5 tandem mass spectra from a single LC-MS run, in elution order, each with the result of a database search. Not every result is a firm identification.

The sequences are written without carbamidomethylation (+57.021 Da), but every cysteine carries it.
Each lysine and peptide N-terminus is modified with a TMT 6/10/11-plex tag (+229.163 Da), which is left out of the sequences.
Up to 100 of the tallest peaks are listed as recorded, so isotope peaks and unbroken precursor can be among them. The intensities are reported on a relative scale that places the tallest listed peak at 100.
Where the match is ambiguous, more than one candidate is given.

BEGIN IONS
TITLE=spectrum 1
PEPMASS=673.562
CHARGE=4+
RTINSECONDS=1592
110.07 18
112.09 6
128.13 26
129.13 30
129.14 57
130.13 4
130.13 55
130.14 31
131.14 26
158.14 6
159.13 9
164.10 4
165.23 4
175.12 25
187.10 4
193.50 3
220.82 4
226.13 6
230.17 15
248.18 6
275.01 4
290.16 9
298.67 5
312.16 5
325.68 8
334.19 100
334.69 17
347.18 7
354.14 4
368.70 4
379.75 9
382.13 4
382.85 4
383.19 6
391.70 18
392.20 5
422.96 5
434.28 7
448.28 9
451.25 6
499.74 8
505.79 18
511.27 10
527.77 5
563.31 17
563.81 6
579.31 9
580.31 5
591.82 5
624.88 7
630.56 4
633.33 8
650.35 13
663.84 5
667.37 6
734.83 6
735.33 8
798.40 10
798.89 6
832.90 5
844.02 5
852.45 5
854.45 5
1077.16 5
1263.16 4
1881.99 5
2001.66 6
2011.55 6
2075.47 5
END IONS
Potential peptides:
1. GNKHDDGT[+79.9663]QSDSEN[+0.9840]AGAHRR | 0.90
Identified fragments:
110.07	immonium H
112.09	immonium R-NH3
128.13	tag reporter
129.13	tag reporter
129.14	tag reporter
130.13	tag reporter
130.13	tag reporter
130.14	tag reporter
131.14	tag reporter
175.12	y1
226.13	y3-NH3++
230.17	intact tag
290.16	y5-NH3++
298.67	y5++
325.68	y6-NH3++
334.19	y6++
334.69	y6++ 13C
379.75	b3++
383.19	y7-NH3++
391.70	y7++
392.20	y7++ 13C
448.28	b4++
451.25	y3-NH3
499.74	y9++
505.79	b5++
563.31	b6++
563.81	b6++ 13C
579.31	y5-NH3
580.31	y5-NH3 13C
591.82	b7++
633.33	b8-H3PO4++
650.35	y6-NH3
667.37	y6
734.83	y14-H3PO4++
735.33	y14-H3PO4++ 13C
798.40	b11-H3PO4++
798.89	b11-H3PO4++ 13C

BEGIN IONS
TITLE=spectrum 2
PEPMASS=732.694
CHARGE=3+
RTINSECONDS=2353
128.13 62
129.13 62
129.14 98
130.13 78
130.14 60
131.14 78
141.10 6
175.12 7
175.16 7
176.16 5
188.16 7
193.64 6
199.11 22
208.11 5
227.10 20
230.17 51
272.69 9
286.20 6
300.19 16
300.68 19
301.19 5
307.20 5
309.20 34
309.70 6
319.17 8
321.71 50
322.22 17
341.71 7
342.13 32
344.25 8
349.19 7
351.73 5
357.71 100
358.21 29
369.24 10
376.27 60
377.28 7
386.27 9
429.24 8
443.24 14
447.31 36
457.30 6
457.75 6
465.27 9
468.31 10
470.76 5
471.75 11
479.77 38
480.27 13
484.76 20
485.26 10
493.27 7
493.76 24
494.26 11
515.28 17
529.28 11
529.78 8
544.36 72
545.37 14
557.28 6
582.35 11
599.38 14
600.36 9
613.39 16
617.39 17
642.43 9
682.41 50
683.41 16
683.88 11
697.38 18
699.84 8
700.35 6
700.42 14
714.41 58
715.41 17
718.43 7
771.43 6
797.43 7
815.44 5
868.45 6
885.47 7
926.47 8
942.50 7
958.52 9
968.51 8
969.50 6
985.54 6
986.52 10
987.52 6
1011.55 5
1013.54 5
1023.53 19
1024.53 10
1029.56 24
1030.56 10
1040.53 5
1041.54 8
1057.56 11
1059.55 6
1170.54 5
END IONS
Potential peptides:
1. RVNN[+0.9840]GNT[+79.9663]APEDSSPAK | 0.85
Identified fragments:
128.13	tag reporter
129.13	tag reporter
129.14	tag reporter
130.13	tag reporter
130.14	tag reporter
131.14	tag reporter
193.64	b1++
199.11	int. PE-CO
227.10	int. PE
230.17	intact tag
272.69	y3++
300.19	b3++
307.20	y4-H2O++
342.13	int. PED
349.19	b4-NH3++
357.71	b4++
358.21	b4++ 13C
376.27	y1
377.28	y1 13C
386.27	b1
443.24	b6++
447.31	y2
468.31	b2-NH3
484.76	b7-H3PO4++
485.26	b7-H3PO4++ 13C
544.36	y3
545.37	y3 13C
557.28	y9-NH3++
582.35	b3-NH3
599.38	b3
613.39	y4-H2O
697.38	b4-NH3
700.42	y5-H2O
714.41	b4
715.41	b4 13C
718.43	y5
771.43	b5
815.44	y6-H2O
868.45	b6-NH3
885.47	b6
968.51	b7-H3PO4
1041.54	y8-H2O
1059.55	y8

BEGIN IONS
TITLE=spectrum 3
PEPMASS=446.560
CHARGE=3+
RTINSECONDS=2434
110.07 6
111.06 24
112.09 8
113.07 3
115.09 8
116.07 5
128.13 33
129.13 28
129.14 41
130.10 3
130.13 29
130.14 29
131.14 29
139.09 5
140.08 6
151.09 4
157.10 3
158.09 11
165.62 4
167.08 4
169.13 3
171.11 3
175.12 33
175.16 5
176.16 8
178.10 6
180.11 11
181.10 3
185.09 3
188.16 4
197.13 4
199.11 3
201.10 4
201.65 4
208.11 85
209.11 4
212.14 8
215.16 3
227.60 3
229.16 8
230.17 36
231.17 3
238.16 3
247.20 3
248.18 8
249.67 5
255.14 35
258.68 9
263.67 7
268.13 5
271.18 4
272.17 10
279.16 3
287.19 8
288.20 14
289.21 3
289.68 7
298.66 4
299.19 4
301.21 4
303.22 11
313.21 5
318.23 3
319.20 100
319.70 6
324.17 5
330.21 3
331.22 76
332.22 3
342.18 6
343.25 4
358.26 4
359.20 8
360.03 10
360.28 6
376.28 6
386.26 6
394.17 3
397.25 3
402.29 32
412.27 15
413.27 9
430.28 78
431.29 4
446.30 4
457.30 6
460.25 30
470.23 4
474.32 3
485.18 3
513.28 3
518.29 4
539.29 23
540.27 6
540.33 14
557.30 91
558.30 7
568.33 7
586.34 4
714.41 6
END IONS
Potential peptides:
1. TVSS[+79.9663]PPTSPR | 0.90
2. TVS[+79.9663]SPPTSPR | 0.05
Identified fragments, assuming the first:
112.09	immonium R-NH3
128.13	tag reporter
129.13	tag reporter
129.14	tag reporter
130.13	tag reporter
130.14	tag reporter
131.14	tag reporter
157.10	int. SP-CO
158.09	y1-NH3
167.08	int. SP-H2O
171.11	int. PT-CO
175.12	y1
181.10	int. PT-H2O
185.09	int. SP
199.11	int. PT
230.17	intact tag
231.17	intact tag 13C
255.14	y2-NH3
272.17	y2
279.16	y5++
303.22	a1
331.22	b1
332.22	b1 13C
342.18	y3-NH3
359.20	y3
402.29	a2
412.27	b2-H2O
430.28	b2
431.29	b2 13C
460.25	y4
539.29	y5-H2O
540.27	y5-NH3
557.30	y5
558.30	y5 13C
586.34	b4-H3PO4

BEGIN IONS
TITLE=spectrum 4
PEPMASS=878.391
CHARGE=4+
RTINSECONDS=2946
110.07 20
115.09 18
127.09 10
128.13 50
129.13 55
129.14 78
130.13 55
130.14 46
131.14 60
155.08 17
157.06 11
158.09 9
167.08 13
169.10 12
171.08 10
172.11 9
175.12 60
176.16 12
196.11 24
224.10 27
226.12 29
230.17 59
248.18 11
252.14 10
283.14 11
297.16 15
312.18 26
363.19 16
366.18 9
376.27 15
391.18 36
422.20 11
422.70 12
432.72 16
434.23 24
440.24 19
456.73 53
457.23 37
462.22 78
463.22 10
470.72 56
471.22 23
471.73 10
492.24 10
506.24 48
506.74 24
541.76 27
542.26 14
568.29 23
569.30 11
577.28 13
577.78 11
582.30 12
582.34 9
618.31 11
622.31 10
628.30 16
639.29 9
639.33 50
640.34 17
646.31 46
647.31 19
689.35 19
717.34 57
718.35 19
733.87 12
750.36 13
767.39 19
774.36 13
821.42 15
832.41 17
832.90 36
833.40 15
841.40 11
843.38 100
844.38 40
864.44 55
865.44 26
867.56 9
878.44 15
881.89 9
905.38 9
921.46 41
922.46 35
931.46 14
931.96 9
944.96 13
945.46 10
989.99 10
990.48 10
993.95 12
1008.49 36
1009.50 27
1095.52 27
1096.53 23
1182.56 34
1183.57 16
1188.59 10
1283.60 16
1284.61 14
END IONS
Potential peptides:
1. CAPS[+79.9663]AGS[+79.9663]PAAAVGRESPGAAATSSSGPQAQQHR via the M+2 peak | 0.45
2. CAPSAGS[+79.9663]PAAAVGRES[+79.9663]PGAAATSSSGPQAQQHR via the M+2 peak | 0.30
3. CAPS[+79.9663]AGSPAAAVGRES[+79.9663]PGAAATSSSGPQAQQHR via the M+2 peak | 0.10
Identified fragments, assuming the first:
110.07	immonium H
128.13	tag reporter
129.13	tag reporter
129.14	tag reporter
130.13	tag reporter
130.14	tag reporter
131.14	tag reporter
158.09	y1-NH3
175.12	y1
226.12	int. PGA
230.17	intact tag
283.14	int. GPQ
297.16	int. PQA
312.18	y2
432.72	y7++
440.24	y3
568.29	y4
569.30	y4 13C
622.31	y5-NH3
639.33	y5
640.34	y5 13C
750.36	y6-NH3
767.39	y6
864.44	y7
865.44	y7 13C
921.46	y8
922.46	y8 13C
1008.49	y9
1009.50	y9 13C
1095.52	y10
1096.53	y10 13C
1182.56	y11
1183.57	y11 13C
1283.60	y12
1284.61	y12 13C

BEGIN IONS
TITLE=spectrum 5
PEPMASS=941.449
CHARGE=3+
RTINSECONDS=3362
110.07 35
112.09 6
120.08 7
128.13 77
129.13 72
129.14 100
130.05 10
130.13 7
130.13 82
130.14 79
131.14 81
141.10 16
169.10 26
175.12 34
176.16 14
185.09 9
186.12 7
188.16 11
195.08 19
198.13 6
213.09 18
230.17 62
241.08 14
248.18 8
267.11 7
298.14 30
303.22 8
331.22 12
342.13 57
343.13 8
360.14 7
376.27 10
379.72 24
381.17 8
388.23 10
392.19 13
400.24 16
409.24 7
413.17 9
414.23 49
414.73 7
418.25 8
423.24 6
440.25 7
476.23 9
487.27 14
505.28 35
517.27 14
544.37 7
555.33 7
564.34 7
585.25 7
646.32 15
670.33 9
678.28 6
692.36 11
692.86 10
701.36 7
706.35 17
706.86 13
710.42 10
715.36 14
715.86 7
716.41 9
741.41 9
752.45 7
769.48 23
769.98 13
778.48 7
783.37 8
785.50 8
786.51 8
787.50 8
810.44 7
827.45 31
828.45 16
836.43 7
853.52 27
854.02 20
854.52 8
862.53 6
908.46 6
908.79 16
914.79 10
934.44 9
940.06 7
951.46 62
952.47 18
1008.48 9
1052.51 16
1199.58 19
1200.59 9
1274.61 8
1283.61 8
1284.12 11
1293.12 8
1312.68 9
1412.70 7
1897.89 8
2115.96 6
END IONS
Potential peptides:
1. TSSPRS[+79.9663]PPSSSEIFTPAHEENVR via the M+1 peak | 0.95
Identified fragments:
110.07	immonium H
112.09	immonium R-NH3
120.08	immonium F
128.13	tag reporter
129.13	tag reporter
129.14	tag reporter
130.13	tag reporter
130.13	tag reporter
130.14	tag reporter
131.14	tag reporter
141.10	int. PA-CO
169.10	int. PA
175.12	y1
185.09	int. SP
230.17	intact tag
267.11	int. HE
303.22	a1
331.22	b1
379.72	b5++
388.23	y3
392.19	y6++
400.24	b2-H2O
414.23	b6-H3PO4++
414.73	b6-H3PO4++ 13C
418.25	b2
476.23	y8++
487.27	b3-H2O
505.28	b3
517.27	y4
585.25	int. PPSSSE
646.32	y5
678.28	int. PAHEEN
706.35	b12-H3PO4++
706.86	b12-H3PO4++ 13C
741.41	b5-NH3
783.37	y6
827.45	b6-H3PO4
828.45	b6-H3PO4 13C
836.43	b14-H3PO4++
908.46	parent-H3PO4+++
908.79	parent-H3PO4+++ 13C
934.44	y8-NH3
951.46	y8
952.47	y8 13C
1052.51	y9
1199.58	y10
1200.59	y10 13C
1312.68	y11

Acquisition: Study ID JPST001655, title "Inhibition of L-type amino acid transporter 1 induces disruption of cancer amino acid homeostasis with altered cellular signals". Biological source: Homo sapiens. Phosphoproteomics of three human biliary tract cancer cell lines treated briefly with the LAT1 inhibitor JPH203 versus untreated controls. Cells were treated for 15 or 30 minutes to find immediate phosphorylation signaling changes. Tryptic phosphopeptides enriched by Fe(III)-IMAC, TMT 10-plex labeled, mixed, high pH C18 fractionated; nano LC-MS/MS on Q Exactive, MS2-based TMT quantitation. Sample details: material: biliary tract cancer cells; strain: KKU-055; time: 30 min; extract: Fe(III)-IMAC phosphopeptide enrichment. Digestion: trypsin. Measured on Q Exactive.